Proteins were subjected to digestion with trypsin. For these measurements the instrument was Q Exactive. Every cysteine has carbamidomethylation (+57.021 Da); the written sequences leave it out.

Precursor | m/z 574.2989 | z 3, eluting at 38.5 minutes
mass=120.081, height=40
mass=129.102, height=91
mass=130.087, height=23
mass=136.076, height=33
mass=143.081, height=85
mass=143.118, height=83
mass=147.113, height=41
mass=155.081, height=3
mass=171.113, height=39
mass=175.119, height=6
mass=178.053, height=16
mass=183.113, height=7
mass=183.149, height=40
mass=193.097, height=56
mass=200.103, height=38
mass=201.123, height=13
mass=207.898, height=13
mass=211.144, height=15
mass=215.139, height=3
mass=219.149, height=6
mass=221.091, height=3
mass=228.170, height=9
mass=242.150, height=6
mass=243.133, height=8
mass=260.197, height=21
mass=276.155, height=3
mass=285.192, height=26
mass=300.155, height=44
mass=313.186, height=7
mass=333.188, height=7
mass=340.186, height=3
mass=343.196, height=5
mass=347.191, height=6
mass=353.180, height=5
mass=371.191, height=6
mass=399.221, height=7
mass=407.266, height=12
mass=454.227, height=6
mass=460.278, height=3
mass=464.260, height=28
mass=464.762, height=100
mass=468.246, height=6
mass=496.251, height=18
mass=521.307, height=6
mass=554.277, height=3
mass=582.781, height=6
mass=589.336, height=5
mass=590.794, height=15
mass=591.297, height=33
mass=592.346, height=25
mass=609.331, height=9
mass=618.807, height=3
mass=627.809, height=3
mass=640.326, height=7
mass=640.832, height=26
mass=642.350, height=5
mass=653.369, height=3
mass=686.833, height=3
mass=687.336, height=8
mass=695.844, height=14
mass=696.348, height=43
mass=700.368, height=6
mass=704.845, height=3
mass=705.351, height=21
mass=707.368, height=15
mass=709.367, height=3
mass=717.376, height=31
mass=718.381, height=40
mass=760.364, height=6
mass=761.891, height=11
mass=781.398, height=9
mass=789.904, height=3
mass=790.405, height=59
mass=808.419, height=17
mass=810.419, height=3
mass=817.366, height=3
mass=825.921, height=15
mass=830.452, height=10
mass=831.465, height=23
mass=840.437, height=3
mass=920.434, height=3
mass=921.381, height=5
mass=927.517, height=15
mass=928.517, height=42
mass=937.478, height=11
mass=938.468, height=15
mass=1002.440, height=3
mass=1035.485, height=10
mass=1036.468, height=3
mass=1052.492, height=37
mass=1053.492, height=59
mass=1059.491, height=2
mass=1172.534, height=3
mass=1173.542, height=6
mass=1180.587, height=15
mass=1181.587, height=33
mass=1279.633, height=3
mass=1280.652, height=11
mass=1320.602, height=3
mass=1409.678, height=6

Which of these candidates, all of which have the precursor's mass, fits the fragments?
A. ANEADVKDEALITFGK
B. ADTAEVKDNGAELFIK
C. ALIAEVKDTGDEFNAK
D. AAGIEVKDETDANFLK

D, which is AAGIEVKDETDANFLK. b and y ions matched in the spectrum: 1 for A, 4 for B, 1 for C and 18 for D.

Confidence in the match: 99%
Annotated peaks: 120.081 = imm(F) | 129.102 = y1-H2O | 130.087 = y1-NH3 | 143.081 = b2 | 147.113 = y1 | 200.103 = b3 | 242.150 = internal AGI | 260.197 = y2 | 285.192 = a4 | 300.155 = internal GIE | 313.186 = b4 | 343.196 = internal VKD | 371.191 = internal AGIE | 399.221 = internal GIEV | 407.266 = y3 | 521.307 = y4 | 590.794 = y10++ | 592.346 = y5 | 640.326 = y11++ | 695.844 = y12-H2O++ | 696.348 = y12-NH3++ | 704.845 = y12++ | 707.368 = y6 | 781.398 = y14-NH3++ | 789.904 = y14++ | 790.405 = y7-H2O | 808.419 = y7 | 920.434 = y8-NH3 | 937.478 = y8 | 1052.492 = y9 | 1180.587 = y10 | 1279.633 = y11
Probable second peptide in the scan: GYPIEQLAEK (2+, m/z 574.30): 221.091 = b2 | 276.155 = y2 | 347.191 = y3 | 460.278 = y4 | 717.376 = y6 | 927.517 = y8